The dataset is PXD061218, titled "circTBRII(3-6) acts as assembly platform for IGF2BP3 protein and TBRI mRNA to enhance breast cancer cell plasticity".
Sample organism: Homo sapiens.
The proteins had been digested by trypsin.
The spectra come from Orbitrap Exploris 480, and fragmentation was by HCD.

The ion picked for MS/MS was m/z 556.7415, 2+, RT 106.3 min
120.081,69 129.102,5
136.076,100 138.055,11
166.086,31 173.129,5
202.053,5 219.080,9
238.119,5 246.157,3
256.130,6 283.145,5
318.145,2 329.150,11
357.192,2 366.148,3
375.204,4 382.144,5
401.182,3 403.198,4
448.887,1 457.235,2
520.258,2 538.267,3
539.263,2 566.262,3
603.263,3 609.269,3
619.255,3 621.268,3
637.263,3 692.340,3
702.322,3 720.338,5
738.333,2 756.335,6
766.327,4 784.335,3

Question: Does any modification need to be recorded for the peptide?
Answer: Yes. The peptide carries the following: oxidation on M2.

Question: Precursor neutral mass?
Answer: 1111.468 Da, obtained as 2 × (m/z − 1.00728).

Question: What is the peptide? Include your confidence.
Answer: AM[Oxidation]YPGTFYF
Probability correct: 98%

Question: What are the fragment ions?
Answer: 136.076 imm. Y | 120.081 imm. F | 166.086 y1 | 329.150 y2 | 219.080 b2 | 756.335 a7 | 256.130 PGT internal | 238.119 PGT-H2O internal | 720.338 b7-CH4SO | 382.144 b3 | 403.198 PGTF internal | 766.327 b7-H2O | 637.263 b6 | 784.335 b7 | 619.255 b6-H2O | 609.269 a6 | 566.262 PGTFY internal | 318.145 b3-CH4SO